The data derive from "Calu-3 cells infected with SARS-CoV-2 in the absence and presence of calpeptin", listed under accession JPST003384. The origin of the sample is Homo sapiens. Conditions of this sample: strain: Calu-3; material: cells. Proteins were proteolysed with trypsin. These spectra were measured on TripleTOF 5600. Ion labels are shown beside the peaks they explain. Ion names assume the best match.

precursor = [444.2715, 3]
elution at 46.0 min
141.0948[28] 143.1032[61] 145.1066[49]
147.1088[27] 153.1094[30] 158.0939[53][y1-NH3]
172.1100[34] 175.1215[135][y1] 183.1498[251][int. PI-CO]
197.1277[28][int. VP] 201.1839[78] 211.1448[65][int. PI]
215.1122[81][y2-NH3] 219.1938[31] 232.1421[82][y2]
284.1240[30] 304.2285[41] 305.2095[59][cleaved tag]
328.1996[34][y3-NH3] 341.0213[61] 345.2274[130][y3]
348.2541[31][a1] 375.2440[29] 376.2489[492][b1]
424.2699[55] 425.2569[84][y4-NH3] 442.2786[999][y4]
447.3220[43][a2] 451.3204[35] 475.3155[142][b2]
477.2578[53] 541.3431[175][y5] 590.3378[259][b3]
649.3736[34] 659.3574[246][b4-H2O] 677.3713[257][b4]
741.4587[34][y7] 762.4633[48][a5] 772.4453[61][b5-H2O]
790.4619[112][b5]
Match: [+304.2054]-AVDSLVPIGR
Confidence: 0.99
Modified residues: an iTRAQ 8-plex tag on the N-terminus; Calculated monoisotopic mass: 1329.7923 Da; Precursor mass error: +0.3 ppm; Taxon: Homo sapiens; Neutral mass: 1329.793 Da; Order taken from the database: none